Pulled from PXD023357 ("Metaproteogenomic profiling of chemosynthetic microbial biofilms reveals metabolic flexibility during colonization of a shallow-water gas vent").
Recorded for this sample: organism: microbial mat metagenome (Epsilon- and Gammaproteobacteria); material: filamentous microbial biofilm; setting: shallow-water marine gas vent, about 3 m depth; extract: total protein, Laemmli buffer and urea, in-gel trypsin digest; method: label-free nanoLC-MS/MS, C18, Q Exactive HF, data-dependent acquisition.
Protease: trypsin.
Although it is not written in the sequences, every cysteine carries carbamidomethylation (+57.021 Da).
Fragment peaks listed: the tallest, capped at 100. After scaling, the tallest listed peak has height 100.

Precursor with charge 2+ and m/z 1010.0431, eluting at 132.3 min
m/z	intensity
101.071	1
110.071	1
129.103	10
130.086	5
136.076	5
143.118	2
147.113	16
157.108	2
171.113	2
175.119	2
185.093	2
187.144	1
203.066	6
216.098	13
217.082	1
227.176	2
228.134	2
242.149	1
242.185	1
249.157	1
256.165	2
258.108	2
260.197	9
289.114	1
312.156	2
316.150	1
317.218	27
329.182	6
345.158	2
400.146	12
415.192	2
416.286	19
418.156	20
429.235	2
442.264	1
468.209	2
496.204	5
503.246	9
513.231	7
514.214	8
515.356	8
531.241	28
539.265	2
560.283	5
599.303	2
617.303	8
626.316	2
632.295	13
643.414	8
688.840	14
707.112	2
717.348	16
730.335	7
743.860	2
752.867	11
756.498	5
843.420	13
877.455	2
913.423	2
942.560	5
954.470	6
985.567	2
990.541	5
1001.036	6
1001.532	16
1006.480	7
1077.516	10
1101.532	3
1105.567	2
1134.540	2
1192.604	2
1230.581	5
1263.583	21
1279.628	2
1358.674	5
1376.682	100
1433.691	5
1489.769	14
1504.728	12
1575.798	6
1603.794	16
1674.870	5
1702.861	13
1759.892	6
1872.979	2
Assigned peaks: 147.11 = y1 +K | 260.20 = y2 +L | 317.22 = y3 +G | 416.29 = y4 +V | 515.36 = y5 +V | 643.41 = y7 +GA | 756.50 = y8 +I | 942.56 = y10 +GE | 415.19 = b3 +REE | 730.34 = b6 +VSE | 843.42 = b7 +I | 1006.48 = b8 +Y | 1077.52 = b9 +A | 539.27 = b9^2+ | 1134.54 = b10 +G | 1263.58 = b11 +E | 632.30 = b11^2+ | 688.84 = b12^2+ +I | 1433.69 = b13 +G | 717.35 = b13^2+ | 1504.73 = b14 +A | 752.87 = b14^2+ | 1603.79 = b15 +V | 1702.86 = b16 +V | 1759.89 = b17 +G | 1872.98 = b18 +L | 129.10 = y1-18 | 130.09 = y1-17 | 242.19 = y2-18 | 743.86 = b14-18^2+ | 1575.80 = a15 | 1674.87 = a16 | 1001.04 = p-18^2+ | 1001.53 = p-17^2+ | 143.12 = int IG-28 | 171.11 = int IG | 217.08 = int SE | 228.13 = int GAV | 242.15 = int IGA | 256.17 = int VVG | 258.11 = int AGE | 316.15 = int EVS | 429.24 = int VSEI | 136.08 = imm Y
Leading candidate: REEVSEIYAGEIGAVVGLK [99%]
Modified residues: none | Backbone bonds with an ion: 14 of 18